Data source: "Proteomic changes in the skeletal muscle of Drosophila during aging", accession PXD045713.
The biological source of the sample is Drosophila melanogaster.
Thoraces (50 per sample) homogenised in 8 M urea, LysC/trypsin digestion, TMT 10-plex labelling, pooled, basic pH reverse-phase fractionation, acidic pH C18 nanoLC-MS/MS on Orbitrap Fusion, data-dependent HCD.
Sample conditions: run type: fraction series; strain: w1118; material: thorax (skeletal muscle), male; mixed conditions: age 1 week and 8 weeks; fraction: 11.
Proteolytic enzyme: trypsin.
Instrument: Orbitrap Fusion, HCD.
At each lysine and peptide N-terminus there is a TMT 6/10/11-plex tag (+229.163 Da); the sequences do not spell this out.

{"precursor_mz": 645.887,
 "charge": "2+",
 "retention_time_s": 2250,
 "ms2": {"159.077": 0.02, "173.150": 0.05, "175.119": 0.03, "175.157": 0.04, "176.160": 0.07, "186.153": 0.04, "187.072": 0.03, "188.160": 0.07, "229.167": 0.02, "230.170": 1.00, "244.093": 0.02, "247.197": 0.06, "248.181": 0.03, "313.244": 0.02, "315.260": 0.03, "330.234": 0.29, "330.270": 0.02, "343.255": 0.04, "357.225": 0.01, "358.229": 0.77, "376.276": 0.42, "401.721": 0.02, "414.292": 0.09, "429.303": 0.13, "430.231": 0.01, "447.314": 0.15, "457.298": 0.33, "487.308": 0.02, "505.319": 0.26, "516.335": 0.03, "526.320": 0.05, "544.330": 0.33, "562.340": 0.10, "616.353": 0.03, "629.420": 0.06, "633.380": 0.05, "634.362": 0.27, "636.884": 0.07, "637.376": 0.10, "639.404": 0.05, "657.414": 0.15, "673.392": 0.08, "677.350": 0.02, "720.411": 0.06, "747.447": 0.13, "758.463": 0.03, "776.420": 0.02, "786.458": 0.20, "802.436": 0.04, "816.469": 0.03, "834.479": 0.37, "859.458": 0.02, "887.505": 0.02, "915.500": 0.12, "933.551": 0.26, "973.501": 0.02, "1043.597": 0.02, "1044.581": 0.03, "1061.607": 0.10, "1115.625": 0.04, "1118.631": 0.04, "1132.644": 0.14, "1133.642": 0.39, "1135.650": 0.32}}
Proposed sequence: QVSIEEK (confidence 99%)
PTMs: only the fixed ones; Chemical formula: C51[13C]8H101N11[15N]2O18; Share of listed intensity explained: 70%; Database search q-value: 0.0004; Protein: Calcium/calmodulin-dependent protein kinase type 1 (CaMKI, Q7JMV3); Organism: Drosophila melanogaster; Order taken from the database: none
Ion assignments: 230.17 [cleaved tag]; 330.23 [a_1]; 358.23 [b_1]; 376.28 [y_1]; 429.30 [a_2]; 457.30 [b_2]; 487.31 [y_2-H2O]; 505.32 [y_2]; 516.34 [a_3]; 526.32 [b_3-H2O]; 544.33 [b_3]; 616.35 [y_3-H2O]; 629.42 [a_4]; 634.36 [y_3]; 636.88 [precursor-H2O++]; 637.38 [precursor-NH3++]; 639.40 [b_4-H2O]; 657.41 [b_4]; 747.45 [y_4]; 758.46 [a_5]; 786.46 [b_5]; 816.47 [y_5-H2O]; 834.48 [y_5]; 887.51 [a_6]; 915.50 [b_6]; 933.55 [y_6]